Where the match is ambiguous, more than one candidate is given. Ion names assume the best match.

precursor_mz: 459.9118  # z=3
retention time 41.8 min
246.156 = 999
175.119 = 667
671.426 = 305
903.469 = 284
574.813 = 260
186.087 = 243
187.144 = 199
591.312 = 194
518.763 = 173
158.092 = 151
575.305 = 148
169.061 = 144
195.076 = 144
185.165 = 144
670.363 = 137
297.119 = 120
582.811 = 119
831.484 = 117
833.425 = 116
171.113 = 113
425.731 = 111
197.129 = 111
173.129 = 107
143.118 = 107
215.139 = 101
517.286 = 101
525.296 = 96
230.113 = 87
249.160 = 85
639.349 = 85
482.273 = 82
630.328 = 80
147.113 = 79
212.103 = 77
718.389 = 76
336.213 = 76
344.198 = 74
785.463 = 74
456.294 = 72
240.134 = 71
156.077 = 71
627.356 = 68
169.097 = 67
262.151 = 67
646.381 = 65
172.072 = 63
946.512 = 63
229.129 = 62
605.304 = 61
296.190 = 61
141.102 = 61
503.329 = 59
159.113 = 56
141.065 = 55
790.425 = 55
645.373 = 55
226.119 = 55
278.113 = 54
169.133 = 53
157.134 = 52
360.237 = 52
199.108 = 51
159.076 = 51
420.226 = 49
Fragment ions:
- 158.092: y1-NH3+
- 175.119: y1+
- 212.103: b2-H2O+
- 229.129: y2-NH3+
- 230.113: b2+
- 246.156: y2+
- 344.198: y6++
- 425.731: y7++
- 482.273: y8++
- 517.286: y4+
- 574.813: y10++
- 630.328: y11-NH3++
- 670.363: y6-NH3+
- 833.425: y7-NH3+
- 946.512: y8-NH3+
Likeliest peptide: TQGQLYGLRDAR
Match probability: 0.99
Calculated mass: 1376.7161 Da
Precursor error: -1.8 ppm
Bonds covered: 7 of 11
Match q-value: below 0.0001
Neutral mass: 1376.714 Da

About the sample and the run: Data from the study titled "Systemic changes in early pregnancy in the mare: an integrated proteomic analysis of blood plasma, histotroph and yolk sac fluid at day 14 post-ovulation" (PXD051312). The sample comes from Equus caballus. Proteolysis: trypsin. Tandem mass spectra were obtained by HCD.